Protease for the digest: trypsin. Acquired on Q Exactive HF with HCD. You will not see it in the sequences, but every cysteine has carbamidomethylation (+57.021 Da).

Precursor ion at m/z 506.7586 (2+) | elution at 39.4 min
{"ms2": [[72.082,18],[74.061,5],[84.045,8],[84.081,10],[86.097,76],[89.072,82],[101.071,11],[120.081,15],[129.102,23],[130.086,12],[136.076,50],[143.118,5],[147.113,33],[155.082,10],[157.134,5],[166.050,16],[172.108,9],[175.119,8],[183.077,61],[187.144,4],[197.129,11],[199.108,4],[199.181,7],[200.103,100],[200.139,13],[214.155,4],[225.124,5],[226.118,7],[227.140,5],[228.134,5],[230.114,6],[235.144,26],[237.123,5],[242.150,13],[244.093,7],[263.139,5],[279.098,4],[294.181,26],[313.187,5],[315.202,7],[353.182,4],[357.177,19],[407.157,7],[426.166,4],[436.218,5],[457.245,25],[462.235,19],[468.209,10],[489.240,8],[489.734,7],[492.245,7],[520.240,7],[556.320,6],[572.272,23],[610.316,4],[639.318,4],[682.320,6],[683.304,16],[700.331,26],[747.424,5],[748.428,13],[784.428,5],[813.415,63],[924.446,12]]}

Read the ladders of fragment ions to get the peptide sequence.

Taking the precursor at m/z 506.7586 with its charge of 2+, we get a neutral mass of 1011.503 Da.

Start at 19.018 (water plus a proton) and follow the y series from the C-terminus:
y1 147.113: +128.095 = K
y2 294.181: +147.068 = F
y3 457.245: +163.064 = Y
y4 572.272: +115.027 = D
y5 700.331: +128.059 = Q
y6 813.415: +113.084 = L/I
Taking the last y ion from MH+ leaves 199.09 = possibly A + Q (order not shown)

Stepping through the b ions from the N-terminus, beginning from a proton (1.007):
b2 200.103: +199.096 = possibly A + Q (order not shown)
b3 313.187: +113.084 = L/I

These singly charged ions give only part of the sequence: <199.096>LQDYFK. Read L as L or I.

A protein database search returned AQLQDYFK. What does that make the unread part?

Gap 199.096 -> AQ (199.096)
Whole peptide: calculated 1011.503 Da, measured 1011.503.

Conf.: 0.99
Ion assignments:
m/z 84.045: imm. Q-NH3
m/z 84.081: imm. K-NH3
m/z 86.097: imm. L/I
m/z 101.071: imm. Q
m/z 120.081: imm. F
m/z 129.102: y(1)-H2O
m/z 130.086: y(1)-NH3
m/z 136.076: imm. Y
m/z 147.113: y(1)
m/z 172.108: a(2)
m/z 183.077: b(2)-NH3
m/z 200.103: b(2)
m/z 214.155: QL-CO internal
m/z 242.150: QL internal
m/z 244.093: QD internal
m/z 279.098: DY internal
m/z 294.181: y(2)
m/z 313.187: b(3)
m/z 357.177: LQD internal
m/z 407.157: QDY internal
m/z 426.166: DYF internal
m/z 457.245: y(3)
m/z 462.235: y(7)-H2O²⁺
m/z 520.240: LQDY internal
m/z 572.272: y(4)
m/z 682.320: y(5)-H2O
m/z 683.304: y(5)-NH3
m/z 700.331: y(5)
m/z 813.415: y(6)
m/z 924.446: y(7)-NH3